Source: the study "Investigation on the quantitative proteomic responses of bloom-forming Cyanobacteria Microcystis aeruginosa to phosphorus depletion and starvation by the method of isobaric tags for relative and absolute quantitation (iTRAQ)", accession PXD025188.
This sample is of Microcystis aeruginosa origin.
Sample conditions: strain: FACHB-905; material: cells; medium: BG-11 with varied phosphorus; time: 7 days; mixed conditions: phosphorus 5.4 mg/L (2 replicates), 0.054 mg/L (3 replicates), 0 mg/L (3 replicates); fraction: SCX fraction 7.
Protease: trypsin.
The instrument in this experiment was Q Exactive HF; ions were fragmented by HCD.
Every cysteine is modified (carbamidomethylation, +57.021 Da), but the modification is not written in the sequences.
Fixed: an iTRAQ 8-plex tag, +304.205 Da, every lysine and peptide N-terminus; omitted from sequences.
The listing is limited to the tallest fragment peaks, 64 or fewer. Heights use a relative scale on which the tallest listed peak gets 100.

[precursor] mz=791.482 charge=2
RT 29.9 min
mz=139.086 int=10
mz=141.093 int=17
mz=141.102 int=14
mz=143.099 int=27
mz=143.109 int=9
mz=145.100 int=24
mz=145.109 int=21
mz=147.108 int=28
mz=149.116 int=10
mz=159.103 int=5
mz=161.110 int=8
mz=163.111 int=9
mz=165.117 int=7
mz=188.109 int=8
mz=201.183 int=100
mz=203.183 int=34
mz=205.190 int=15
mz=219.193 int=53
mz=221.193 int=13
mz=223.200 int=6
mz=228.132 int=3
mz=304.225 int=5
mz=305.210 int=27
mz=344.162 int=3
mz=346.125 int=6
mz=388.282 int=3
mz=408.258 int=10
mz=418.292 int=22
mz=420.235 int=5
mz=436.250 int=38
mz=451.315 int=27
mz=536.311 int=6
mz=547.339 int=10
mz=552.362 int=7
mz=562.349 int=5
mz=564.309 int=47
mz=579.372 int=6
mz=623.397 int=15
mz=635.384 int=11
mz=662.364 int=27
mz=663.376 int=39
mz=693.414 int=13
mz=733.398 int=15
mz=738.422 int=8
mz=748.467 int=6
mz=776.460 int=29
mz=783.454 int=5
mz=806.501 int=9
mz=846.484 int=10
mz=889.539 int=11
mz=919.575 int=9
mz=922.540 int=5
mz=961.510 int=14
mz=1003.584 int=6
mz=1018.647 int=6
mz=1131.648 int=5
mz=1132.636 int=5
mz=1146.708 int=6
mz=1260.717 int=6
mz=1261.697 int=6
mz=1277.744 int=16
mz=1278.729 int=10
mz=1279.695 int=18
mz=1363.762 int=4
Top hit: MQVILNQK [99%]
Modified residues: only the fixed ones | Chemical formula: C56[13C]14H124N18[15N]2O18S | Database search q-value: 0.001 | Source protein: Large ribosomal subunit protein bL9 (rplI, B0JQ94) | Position in protein: 5-12 | Protein's organism: Microcystis aeruginosa | Neutral mass: 1580.949 Da
Annotated peaks: 564.309 = b2, 663.376 = b3, 436.250 = b1, 776.460 = b4, 305.210 = tag ion, 451.315 = y1, 693.414 = y3, 889.539 = b5, 635.384 = a3, 408.258 = a1, 806.501 = y4, 919.575 = y5, 1003.584 = b6, 579.372 = y2, 536.311 = a2, 748.467 = a4, 1018.647 = y6, 1146.708 = y7, 562.349 = y2-NH3, 1131.648 = b7